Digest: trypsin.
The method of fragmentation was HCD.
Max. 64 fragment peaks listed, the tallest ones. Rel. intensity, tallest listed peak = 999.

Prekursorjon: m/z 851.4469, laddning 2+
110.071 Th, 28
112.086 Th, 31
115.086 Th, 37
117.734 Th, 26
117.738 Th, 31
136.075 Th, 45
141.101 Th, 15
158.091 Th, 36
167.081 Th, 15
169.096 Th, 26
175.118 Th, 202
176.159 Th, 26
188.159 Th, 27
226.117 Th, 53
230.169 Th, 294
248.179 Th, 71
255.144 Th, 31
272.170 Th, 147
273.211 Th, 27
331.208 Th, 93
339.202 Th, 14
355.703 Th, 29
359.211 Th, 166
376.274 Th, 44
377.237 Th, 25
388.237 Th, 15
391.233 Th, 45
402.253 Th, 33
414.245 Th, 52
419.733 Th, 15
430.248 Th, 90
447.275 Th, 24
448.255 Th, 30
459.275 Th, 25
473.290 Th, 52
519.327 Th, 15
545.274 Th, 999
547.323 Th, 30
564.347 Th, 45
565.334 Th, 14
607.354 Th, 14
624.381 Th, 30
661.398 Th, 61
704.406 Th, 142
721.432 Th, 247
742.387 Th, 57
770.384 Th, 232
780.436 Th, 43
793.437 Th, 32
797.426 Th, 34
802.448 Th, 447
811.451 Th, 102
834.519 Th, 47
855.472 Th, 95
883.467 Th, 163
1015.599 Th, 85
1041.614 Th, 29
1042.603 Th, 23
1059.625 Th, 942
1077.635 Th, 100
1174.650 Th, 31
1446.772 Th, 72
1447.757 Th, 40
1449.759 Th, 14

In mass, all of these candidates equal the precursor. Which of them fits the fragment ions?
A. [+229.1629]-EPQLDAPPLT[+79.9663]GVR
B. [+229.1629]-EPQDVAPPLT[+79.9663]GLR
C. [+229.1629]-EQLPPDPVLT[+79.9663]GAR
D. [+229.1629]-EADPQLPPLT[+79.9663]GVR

Selected: D, [+229.1629]-EADPQLPPLT[+79.9663]GVR.

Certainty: 99%
Matched peaks: y1 +R = 175.118; y3 +GV = 331.208; b1 +[+229.1629]-E = 359.211; b2 +A = 430.248; b3 +D = 545.274; b5 +PQ = 770.384; b6 +L = 883.467; y1-17 = 158.091; y4-98 = 414.245; y6-98 = 624.381; y7-98 = 721.432; y8-98 = 834.519; y10-98 = 1059.625; y11-98 = 1174.650; a2 = 402.253; a5 = 742.387; a6 = 855.472; prec-98^2 = 802.448; internal PQ = 226.117; internal PQL = 339.202; imm(R-17) = 112.086; tag ion = 230.169